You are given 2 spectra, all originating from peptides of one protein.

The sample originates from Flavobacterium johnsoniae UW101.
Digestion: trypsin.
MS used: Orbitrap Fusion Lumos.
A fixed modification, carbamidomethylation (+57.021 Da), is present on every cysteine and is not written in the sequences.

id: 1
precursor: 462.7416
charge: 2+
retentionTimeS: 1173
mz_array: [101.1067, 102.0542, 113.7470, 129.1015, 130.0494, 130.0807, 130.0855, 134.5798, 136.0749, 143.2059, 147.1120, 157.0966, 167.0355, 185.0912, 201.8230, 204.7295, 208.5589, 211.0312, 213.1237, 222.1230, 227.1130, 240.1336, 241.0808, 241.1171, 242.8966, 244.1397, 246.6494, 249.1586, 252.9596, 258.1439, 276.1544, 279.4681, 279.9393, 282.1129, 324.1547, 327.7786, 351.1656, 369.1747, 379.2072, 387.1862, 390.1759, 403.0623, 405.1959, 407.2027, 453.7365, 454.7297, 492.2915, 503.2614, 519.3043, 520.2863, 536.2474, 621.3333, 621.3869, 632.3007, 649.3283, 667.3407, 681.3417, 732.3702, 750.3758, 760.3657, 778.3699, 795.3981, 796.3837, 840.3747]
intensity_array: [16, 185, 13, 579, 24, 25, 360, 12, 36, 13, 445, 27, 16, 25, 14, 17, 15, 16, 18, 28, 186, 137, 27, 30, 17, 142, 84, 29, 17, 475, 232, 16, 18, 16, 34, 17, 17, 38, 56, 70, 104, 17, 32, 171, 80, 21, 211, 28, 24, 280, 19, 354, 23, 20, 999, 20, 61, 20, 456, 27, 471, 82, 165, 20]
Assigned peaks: 147.1120 -> y1 +K, 276.1544 -> y2 +E, 405.1959 -> y3 +E, 681.3417 -> y5 +YI, 244.1397 -> b2 +SR, 407.2027 -> b3 +Y, 520.2863 -> b4 +I, 649.3283 -> b5 +E, 778.3699 -> b6 +E, 129.1015 -> y1-H2O, 130.0855 -> y1-NH3, 258.1439 -> y2-H2O, 387.1862 -> y3-H2O, 227.1130 -> b2-NH3, 390.1759 -> b3-NH3, 503.2614 -> b4-NH3, 632.3007 -> b5-NH3, 760.3657 -> b6-H2O, 379.2072 -> a3, 492.2915 -> a4, 621.3333 -> a5, 750.3758 -> a6, 453.7365 -> p-H2O++, 101.1067 -> Imm-K, 102.0542 -> Imm-E, 136.0749 -> Imm-Y
ID: SRYIEEK (almost certain, 99%)

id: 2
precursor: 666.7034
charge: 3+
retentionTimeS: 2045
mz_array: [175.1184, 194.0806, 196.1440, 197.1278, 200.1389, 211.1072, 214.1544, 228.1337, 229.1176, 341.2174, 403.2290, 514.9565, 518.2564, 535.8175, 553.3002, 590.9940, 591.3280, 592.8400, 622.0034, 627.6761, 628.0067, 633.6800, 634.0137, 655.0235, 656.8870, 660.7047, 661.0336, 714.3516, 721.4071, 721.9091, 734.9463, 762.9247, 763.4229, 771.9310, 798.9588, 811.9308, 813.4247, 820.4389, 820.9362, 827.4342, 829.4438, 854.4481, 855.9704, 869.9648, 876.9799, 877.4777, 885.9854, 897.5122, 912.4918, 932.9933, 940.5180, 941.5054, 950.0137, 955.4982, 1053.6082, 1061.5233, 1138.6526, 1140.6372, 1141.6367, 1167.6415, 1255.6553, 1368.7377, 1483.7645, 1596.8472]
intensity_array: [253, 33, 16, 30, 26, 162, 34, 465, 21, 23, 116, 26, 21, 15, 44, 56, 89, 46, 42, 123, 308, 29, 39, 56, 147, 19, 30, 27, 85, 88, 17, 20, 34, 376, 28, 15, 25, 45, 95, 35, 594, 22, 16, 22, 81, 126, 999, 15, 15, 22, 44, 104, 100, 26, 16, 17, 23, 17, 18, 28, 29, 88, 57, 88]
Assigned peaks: 175.1184 -> y1 +R, 403.2290 -> y3 +ID, 518.2564 -> y4 +D, 535.8175 -> y9++, 592.8400 -> y10++ +N, 656.8870 -> y11++ +K, 721.4071 -> y12++ +E, 771.9310 -> y13++ +T, 829.4438 -> y14++ +D, 553.3002 -> y14+++, 885.9854 -> y15++ +I, 590.9940 -> y15+++, 950.0137 -> y16++ +Q, 633.6800 -> y16+++, 228.1337 -> b2 +VQ, 341.2174 -> b3 +I, 912.4918 -> b16++, 714.3516 -> y6-NH3, 827.4342 -> y7-NH3, 940.5180 -> y8-NH3, 1053.6082 -> y9-NH3, 1167.6415 -> y10-NH3, 762.9247 -> y13-H2O++, 763.4229 -> y13-NH3++, 820.4389 -> y14-H2O++, 820.9362 -> y14-NH3++, 876.9799 -> y15-H2O++, 877.4777 -> y15-NH3++, 941.5054 -> y16-NH3++, 211.1072 -> b2-NH3, 200.1389 -> a2, 660.7047 -> p-H2O+++, 229.1176 -> internal ID, 591.3280 -> y15+++ 13C, 634.0137 -> y16+++ 13C, 661.0336 -> p-H2O+++ 13C, 721.9091 -> y12++ 13C
ID: VQIDTEKNILLGRDIDR (almost certain, 99%)

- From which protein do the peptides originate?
  NADH dehydrogenase subunit G (nuoG, A5FKK1).

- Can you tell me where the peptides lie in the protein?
  SRYIEEK (132-138), VQIDTEKNILLGRDIDR (310-326).

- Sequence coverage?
  In residues: 24 of 342, or 7%.